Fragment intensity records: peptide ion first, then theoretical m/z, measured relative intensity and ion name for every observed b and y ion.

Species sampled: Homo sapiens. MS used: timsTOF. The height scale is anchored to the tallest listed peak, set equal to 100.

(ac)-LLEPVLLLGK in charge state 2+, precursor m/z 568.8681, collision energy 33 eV
269.186 | 41% b2+
317.218 | 18% y3+
398.229 | 25% b3+
430.302 | 25% y4+
495.281 | 16% b4+
543.386 | 32% y5+
594.350 | 8% b5+
642.455 | 20% y6+
707.434 | 10% b6+
739.508 | 100% y7+
820.518 | 9% b7+
868.550 | 30% y8+
981.634 | 28% y9+

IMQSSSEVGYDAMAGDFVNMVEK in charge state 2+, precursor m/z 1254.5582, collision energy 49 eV
245.132 | 5% b2+
276.155 | 9% y2+
373.190 | 19% b3+
375.224 | 23% y3+
460.222 | 12% b4+
506.264 | 29% y4+
547.254 | 13% b5+
620.307 | 50% y5+
634.286 | 17% b6+
719.376 | 16% y6+
763.329 | 46% b7+
862.398 | 100% b8+
866.444 | 23% y7+
919.419 | 27% b9+
981.471 | 5% y8+
1038.492 | 61% y9+
1082.482 | 36% b10+
1109.530 | 35% y10+
1197.509 | 10% b11+
1240.570 | 12% y11+
1268.546 | 11% b12+
1311.607 | 15% y12+
1399.587 | 17% b13+
1426.634 | 8% y13+
1470.624 | 10% b14+
1527.645 | 5% b15+
1589.697 | 3% y14+
1642.672 | 5% b16+
1646.719 | 17% y15+

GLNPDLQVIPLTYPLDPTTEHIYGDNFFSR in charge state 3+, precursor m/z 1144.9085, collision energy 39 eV
610.320 | 33% b6+
628.296 | 67% y10++
738.378 | 77% b7+
837.446 | 46% b8+
842.379 | 100% y7+
842.392 | 33% y14++
950.531 | 50% b9+
1004.974 | 61% y17++
1005.442 | 60% y8+
1086.505 | 75% y18++
1118.526 | 41% y9+
1242.098 | 89% y21++
1261.715 | 25% b12+
1298.640 | 50% y22++
1348.174 | 42% y23++
1412.203 | 39% y24++
1424.778 | 41% b13+
1439.219 | 56% b26++
1468.745 | 46% y25++
1574.785 | 59% y27++

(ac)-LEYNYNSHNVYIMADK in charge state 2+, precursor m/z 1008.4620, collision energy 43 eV
464.217 | 66% y4+
562.251 | 40% b4+
577.301 | 81% y5+
725.314 | 50% b5+
740.365 | 100% y6+
926.389 | 61% b7+
953.476 | 60% y8+
1177.491 | 48% b9+
1177.567 | 46% y10+
1276.559 | 51% b10+
1291.610 | 91% y11+
1552.707 | 36% b12+

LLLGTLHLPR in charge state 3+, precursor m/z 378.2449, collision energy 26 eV
227.175 | 12% b2+
261.661 | 43% y4++
272.172 | 79% y2+
318.203 | 38% y5++
385.256 | 32% y3+
397.238 | 49% y7++
453.780 | 12% y8++
510.322 | 18% y9++
522.315 | 100% y4+
635.399 | 23% y5+
736.446 | 11% y6+
793.468 | 21% y7+
906.552 | 24% y8+

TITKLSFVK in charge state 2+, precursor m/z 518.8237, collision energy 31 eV
393.250 | 17% y3+
480.282 | 24% y4+
593.366 | 15% y5+
721.461 | 100% y6+
935.592 | 30% y8+

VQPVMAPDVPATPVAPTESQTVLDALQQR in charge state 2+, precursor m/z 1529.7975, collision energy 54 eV
424.255 | 72% b4+
544.320 | 90% y4+
626.333 | 91% b6+
838.413 | 55% b8+
937.481 | 100% b9+
1402.740 | 27% b14+

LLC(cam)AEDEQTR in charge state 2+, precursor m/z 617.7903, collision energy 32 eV
387.206 | 72% b3+
404.225 | 72% y3+
458.243 | 28% b4+
533.268 | 49% y4+
648.295 | 100% y5+
777.337 | 52% y6+
848.374 | 66% y7+
1008.405 | 54% y8+

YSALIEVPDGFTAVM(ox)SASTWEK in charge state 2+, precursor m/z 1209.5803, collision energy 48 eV
435.224 | 22% b4+
650.314 | 81% y5+
677.350 | 63% b6+
776.419 | 100% b7+
955.419 | 40% y8+
1293.636 | 37% b12+
1430.662 | 42% y13+
1642.742 | 65% y15+

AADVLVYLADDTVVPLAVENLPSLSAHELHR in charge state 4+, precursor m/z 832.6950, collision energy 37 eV
258.108 | 38% b3+
357.177 | 46% b4+
470.261 | 30% b5+
554.305 | 31% y4+
569.329 | 43% b6+
573.804 | 100% y10++
691.363 | 31% y5+
732.393 | 57% b7+
751.889 | 26% y13++
801.423 | 74% y14++
836.942 | 36% y15++
845.477 | 25% b8+
849.433 | 39% y7+
893.484 | 14% y16++
916.514 | 21% b9+
942.010 | 81% y17++
991.545 | 77% y18++
1041.079 | 20% y19++
1146.568 | 13% b11+
1146.601 | 19% y10+
1206.630 | 33% y22++
1259.686 | 50% y11+
1445.752 | 21% b14+

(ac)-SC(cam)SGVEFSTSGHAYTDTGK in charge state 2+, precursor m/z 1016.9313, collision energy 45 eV
420.209 | 40% y4+
434.134 | 27% b4+
533.202 | 100% b5+
662.245 | 31% b6+
684.320 | 29% y6+
755.357 | 40% y7+
896.345 | 26% b8+
949.437 | 37% y9+
1137.517 | 40% y11+
1371.618 | 33% y13+

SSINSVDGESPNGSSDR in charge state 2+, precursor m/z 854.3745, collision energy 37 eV
377.178 | 34% y3+
402.198 | 66% b4+
464.210 | 53% y4+
489.230 | 36% b5+
521.231 | 28% y5+
588.299 | 89% b6+
635.274 | 71% y6+
703.326 | 64% b7+
732.327 | 96% y7+
760.347 | 47% b8+
819.359 | 67% y8+
889.390 | 52% b9+
948.402 | 22% y9+
976.422 | 37% b10+
1005.423 | 52% y10+
1120.450 | 100% y11+
1187.517 | 20% b12+
1219.519 | 32% y12+
1306.551 | 48% y13+
1420.594 | 39% y14+

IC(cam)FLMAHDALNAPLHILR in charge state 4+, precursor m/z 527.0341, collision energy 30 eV
288.203 | 89% y2+
401.287 | 48% y3+
421.190 | 30% b3+
538.346 | 53% y4+
651.430 | 100% y5+
685.389 | 43% y12++
748.483 | 71% y6+
933.563 | 65% y8+
1117.684 | 29% y10+
1232.711 | 73% y11+